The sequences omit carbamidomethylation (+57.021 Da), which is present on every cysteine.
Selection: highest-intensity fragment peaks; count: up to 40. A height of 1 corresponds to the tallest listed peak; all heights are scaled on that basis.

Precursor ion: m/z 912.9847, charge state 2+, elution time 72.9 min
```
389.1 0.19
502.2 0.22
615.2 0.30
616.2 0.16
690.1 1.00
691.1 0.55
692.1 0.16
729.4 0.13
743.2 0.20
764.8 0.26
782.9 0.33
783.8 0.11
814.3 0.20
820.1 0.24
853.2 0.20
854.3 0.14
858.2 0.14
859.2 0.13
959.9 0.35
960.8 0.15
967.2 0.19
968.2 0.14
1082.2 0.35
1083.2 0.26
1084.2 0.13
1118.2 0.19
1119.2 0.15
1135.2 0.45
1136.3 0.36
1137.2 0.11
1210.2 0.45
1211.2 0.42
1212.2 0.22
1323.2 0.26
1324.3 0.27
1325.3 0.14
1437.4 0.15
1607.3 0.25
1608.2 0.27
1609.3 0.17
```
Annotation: 690.1 [y6]; 853.2 [y7 +Y]; 967.2 [y8 +N]; 1082.2 [y9 +D]; 1210.2 [y10 +Q]; 1323.2 [y11 +L]; 782.9 [y13^2+ +QI]; 389.1 [b3 +FLQ]; 502.2 [b4 +I]; 615.2 [b5 +L]; 743.2 [b6 +Q]; 858.2 [b7 +D]; 1135.2 [b9 +NY]; 1118.2 [b9-NH3]; 616.2 [b5 iso1]; 691.1 [y6 iso1]; 854.3 [y7 iso1]; 968.2 [y8 iso1]; 1083.2 [y9 iso1]; 1119.2 [b9-NH3 iso1]; 1136.3 [b9 iso1]; 1211.2 [y10 iso1]
Candidate sequences:
1. FLQILQDNYPEFVAK 0.99
Molecular formula: C87H129N19O24 | Calculated mass: 1823.9458 Da | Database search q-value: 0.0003 | Stretches of unproven order: F1-L2, P10-K15

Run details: Cleavage enzyme: trypsin. Precursors were fragmented using CID. Fragment m/z values are accurate only to about 0.5.